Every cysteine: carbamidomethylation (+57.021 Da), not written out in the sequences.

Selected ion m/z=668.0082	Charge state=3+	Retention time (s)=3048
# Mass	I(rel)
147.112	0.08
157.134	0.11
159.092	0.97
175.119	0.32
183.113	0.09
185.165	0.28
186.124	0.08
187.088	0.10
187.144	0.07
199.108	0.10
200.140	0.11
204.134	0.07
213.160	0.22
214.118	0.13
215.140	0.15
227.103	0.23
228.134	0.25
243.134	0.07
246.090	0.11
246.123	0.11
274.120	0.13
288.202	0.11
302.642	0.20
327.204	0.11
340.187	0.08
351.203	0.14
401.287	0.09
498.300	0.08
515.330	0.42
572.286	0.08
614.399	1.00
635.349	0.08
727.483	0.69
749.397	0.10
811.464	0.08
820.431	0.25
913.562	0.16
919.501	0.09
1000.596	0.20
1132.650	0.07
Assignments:
614.399 y5
159.092 W immonium
727.483 y6
515.330 y4
175.119 y1
185.165 internal IV-CO
228.134 b2
213.160 internal IV
1000.596 y8
913.562 y7
214.118 internal NV
274.120 internal SW
327.204 internal IVN
200.140 a2
246.090 internal NM
246.123 internal SW-CO
288.202 y2
401.287 y3
572.286 b5
498.300 y4-NH3
186.124 internal NV-CO
ID: LNMNVDDAESWIVNLIR, confident, 99%
Monoisotopic mass: 2000.9990 Da
Matched intensity: 72%
Protein match: Eukaryotic translation initiation factor 3 subunit E (A0A068Y1Y4)
Taxon: Echinococcus multilocularis
Neutral mass: 2001.003 Da
Residues whose order the peaks leave open: L1-N2, M3-V5, D6-E9

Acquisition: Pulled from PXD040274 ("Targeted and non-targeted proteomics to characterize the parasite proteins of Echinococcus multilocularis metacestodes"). The biological material was derived from Echinococcus multilocularis. Sample conditions: material: metacestode vesicle tissue; method: nanoLC C18, Q Exactive, data-dependent label-free. The protease used was trypsin. Fragmentation technique: HCD.